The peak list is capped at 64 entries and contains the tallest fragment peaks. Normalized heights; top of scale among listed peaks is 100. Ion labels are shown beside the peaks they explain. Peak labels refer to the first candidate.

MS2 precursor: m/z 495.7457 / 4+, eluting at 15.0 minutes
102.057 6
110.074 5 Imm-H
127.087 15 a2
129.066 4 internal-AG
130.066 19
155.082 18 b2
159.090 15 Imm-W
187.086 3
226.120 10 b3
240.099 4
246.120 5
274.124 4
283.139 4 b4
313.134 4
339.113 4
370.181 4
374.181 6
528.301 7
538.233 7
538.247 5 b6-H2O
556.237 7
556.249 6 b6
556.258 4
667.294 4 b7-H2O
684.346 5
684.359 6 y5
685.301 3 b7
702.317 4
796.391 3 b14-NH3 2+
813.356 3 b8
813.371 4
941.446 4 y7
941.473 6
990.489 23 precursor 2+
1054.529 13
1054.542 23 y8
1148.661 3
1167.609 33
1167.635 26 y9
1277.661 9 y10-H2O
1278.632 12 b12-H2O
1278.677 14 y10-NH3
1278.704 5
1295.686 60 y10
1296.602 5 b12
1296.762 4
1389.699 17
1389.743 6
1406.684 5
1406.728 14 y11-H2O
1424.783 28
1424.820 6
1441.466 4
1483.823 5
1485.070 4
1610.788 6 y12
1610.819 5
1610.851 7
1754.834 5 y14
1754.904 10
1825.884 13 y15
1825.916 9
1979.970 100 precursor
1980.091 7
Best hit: GPAGSWEQLIQERRSHE, 99%
Mass error: -3.7 ppm; Protein match: Tumor necrosis factor ligand superfamily member 14 (TNFSF14, O43557); Protein positions: 75-91; Species: Homo sapiens

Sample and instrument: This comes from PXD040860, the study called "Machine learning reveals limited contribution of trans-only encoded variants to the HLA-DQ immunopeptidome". Origin (species): Homo sapiens. Enzyme: none (no digestion step). What were the spectra measured on? TripleTOF 5600.